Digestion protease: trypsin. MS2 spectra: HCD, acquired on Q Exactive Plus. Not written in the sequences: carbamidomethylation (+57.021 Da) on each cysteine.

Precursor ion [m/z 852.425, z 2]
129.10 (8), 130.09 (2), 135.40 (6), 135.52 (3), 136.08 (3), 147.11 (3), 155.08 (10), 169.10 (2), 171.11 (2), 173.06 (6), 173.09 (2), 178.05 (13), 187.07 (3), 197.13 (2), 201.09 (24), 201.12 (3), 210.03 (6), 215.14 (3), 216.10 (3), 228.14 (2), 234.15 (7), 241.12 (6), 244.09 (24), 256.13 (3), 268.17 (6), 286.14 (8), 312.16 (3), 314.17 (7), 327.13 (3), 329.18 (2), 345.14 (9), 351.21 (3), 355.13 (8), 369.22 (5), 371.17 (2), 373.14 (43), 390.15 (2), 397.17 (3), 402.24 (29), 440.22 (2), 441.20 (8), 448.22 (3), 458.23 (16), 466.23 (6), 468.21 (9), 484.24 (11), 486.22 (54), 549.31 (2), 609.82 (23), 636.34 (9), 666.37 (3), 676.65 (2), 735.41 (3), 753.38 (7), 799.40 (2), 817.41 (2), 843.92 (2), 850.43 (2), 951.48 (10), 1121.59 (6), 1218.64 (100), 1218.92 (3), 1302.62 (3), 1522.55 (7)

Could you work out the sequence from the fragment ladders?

Converting the precursor at m/z 852.425 (2+) to neutral mass gives 1702.835 Da.

Reading from the C-terminal end, the y series starts at water plus a proton (19.018):
y1 147.11: +128.09 = K
y2 234.15: +87.04 = S
y4 402.24: +168.09 = tentatively A + P, order unknown
y5 549.31: +147.07 = F
y6 636.34: +87.03 = S
y7 735.41: +99.07 = V
y8 850.43: +115.02 = D
y9 951.48: +101.05 = T
y11 1121.59: +170.11 = tentatively A + V, or G + L/I, order unknown
y12 1218.64: +97.05 = P
Going from the last y ion to the whole peptide (MH+): 485.20 = a gap, not read here

Beginning at a proton (1.007), read the b ions from the N-terminus:
b2 173.06: +172.05 = tentatively D + G, order unknown
b3 244.09: +71.03 = A
b4 373.14: +129.05 = E
b5 486.22: +113.08 = L/I
b ion 753.38: +267.16 = a gap, not read here
b ion 1302.62: +549.24 = a gap, not read here

That gives [gap 172.05]AELP[gap 170.11]TDVSF[gap 168.09]SK; these steps do not settle the rest. Each L may be isoleucine.

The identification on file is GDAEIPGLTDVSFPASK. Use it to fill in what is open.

The gap of 172.05 is GD, calculated 172.048.
The gap of 170.11 is GL, calculated 170.106.
The gap of 168.09 is PA, calculated 168.090.
Total: 1702.841 Da calculated, 1702.835 Da from the precursor.

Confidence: very strong
Ion assignments: y1 147.11 | y2 234.15 | y4 402.24 | y5 549.31 | y6 636.34 | y7 735.41 | y8 850.43 | y9 951.48 | y11 1121.59 | y12 1218.64 | y12^2 609.82 | y13^2 666.37 | b2 173.06 | b3 244.09 | b4 373.14 | b5 486.22 | b8 753.38 | b13 1302.62 | y1-H2O 129.10 | y1-NH3 130.09 | b4-H2O 355.13 | b5-H2O 468.21 | a3 216.10 | a4 345.14 | a5 458.23 | prec-NH3^2 843.92 | int(PG) 155.08 | int(PA) 169.10 | int(GL) 171.11 | int(AE-CO) 173.09 | int(DA) 187.07 | int(LT-H2O) 197.13 | int(AE) 201.09 | int(LT) 215.14 | int(PAS) 256.13 | int(IPG) 268.17 | int(AEI) 314.17 | int(PGLT) 369.22 | int(PGLTD) 484.24